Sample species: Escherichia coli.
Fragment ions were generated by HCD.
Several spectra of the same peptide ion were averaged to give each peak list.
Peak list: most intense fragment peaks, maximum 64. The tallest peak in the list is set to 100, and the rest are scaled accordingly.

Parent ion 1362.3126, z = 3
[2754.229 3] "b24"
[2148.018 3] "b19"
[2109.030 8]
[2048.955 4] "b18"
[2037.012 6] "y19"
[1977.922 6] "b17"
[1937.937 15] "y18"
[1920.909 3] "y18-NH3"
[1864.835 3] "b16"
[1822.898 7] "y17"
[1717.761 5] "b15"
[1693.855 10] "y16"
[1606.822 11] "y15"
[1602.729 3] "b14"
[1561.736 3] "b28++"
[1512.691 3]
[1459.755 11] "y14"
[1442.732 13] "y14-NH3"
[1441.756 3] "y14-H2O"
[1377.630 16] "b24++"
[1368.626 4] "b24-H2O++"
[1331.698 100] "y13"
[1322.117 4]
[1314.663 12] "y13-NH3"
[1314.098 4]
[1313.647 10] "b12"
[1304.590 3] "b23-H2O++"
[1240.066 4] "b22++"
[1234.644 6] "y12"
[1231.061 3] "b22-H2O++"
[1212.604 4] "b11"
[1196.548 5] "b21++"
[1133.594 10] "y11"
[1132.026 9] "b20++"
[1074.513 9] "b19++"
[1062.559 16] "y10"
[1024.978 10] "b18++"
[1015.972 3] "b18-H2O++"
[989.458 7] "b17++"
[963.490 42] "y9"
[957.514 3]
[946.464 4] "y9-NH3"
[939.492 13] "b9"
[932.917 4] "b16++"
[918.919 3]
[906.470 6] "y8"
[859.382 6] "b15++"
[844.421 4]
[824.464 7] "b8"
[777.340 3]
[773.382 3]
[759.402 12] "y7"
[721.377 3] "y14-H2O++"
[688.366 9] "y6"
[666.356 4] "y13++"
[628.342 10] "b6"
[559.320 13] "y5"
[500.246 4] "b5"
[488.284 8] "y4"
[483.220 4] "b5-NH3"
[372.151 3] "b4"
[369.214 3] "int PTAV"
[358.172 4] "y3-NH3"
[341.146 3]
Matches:
#1 AADNKKPVN[Deamidated]SWTC[Carbamidomethyl]EDFLAVDESFQPTAVGFAEALNNK (prob. 99%)
Modified residues: deamidation on N9 and carbamidomethylation on C13 | Share of listed intensity explained: 93% | Bonds covered: 27 of 36 | Residues the ladder does not order: A1-N4, P7-V8, S10-W11, C13-E14, L34-K37